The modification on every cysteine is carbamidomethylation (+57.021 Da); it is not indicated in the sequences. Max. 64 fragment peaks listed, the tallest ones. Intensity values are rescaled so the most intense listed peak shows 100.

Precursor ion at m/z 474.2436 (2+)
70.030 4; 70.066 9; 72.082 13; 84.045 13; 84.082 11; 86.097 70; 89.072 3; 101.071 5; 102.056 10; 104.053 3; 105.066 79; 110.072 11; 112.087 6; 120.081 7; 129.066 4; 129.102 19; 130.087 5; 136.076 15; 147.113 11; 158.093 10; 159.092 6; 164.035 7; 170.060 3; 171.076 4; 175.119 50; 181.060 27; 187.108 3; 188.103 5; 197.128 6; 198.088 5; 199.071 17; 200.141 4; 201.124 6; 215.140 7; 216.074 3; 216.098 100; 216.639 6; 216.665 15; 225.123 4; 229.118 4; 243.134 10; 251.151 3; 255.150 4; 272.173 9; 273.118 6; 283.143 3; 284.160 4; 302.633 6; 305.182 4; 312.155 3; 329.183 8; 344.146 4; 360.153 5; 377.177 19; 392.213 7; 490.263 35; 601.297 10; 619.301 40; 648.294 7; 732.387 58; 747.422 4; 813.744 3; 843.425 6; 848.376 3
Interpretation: SQLELSDR (very high)
Modifications: none
Chemical formula: C38H66N12O16
Theoretical neutral mass: 946.4720 Da
Mass error: +0.7 ppm
Intensity explained: 60%
Bond coverage: 5 of 7
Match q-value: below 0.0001
Stretches of unproven order: S1-Q2, S6-D7
Labelled peaks:
70.030 4 = ?; 70.066 9 = ?; 72.082 13 = ?; 84.045 13 = E-H2O immonium; 84.082 11 = ?; 86.097 70 = L/I immonium; 89.072 3 = ?; 101.071 5 = Q immonium; 102.056 10 = E immonium; 104.053 3 = ?; 105.066 79 = ?; 110.072 11 = ?; 112.087 6 = R-NH3 immonium; 120.081 7 = ?; 129.066 4 = ?; 129.102 19 = ?; 130.087 5 = ?; 136.076 15 = ?; 147.113 11 = ?; 158.093 10 = y1-NH3; 159.092 6 = ?; 164.035 7 = ?; 170.060 3 = ?; 171.076 4 = ?; 175.119 50 = y1; 181.060 27 = ?; 187.108 3 = ?; 188.103 5 = a2; 197.128 6 = ?; 198.088 5 = b2-H2O; 199.071 17 = b2-NH3; 200.141 4 = ?; 201.124 6 = internal LS; 215.140 7 = internal LE-CO; 216.074 3 = ?; 216.098 100 = b2; 216.639 6 = ?; 216.665 15 = ?; 225.123 4 = internal LE-H2O; 229.118 4 = ?; 243.134 10 = internal LE; 251.151 3 = ?; 255.150 4 = ?; 272.173 9 = ?; 273.118 6 = y2-NH3; 283.143 3 = ?; 284.160 4 = ?; 302.633 6 = ?; 305.182 4 = ?; 312.155 3 = b3-NH3; 329.183 8 = b3; 344.146 4 = ?; 360.153 5 = y3-NH3; 377.177 19 = y3; 392.213 7 = ?; 490.263 35 = y4; 601.297 10 = y5-H2O; 619.301 40 = y5; 648.294 7 = ?; 732.387 58 = y6; 747.422 4 = ?; 813.744 3 = ?; 843.425 6 = y7-NH3; 848.376 3 = ?

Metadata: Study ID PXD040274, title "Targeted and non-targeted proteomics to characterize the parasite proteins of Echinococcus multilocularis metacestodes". Organism(s): Echinococcus multilocularis. The digest was prepared with trypsin. Peptides were fragmented with HCD.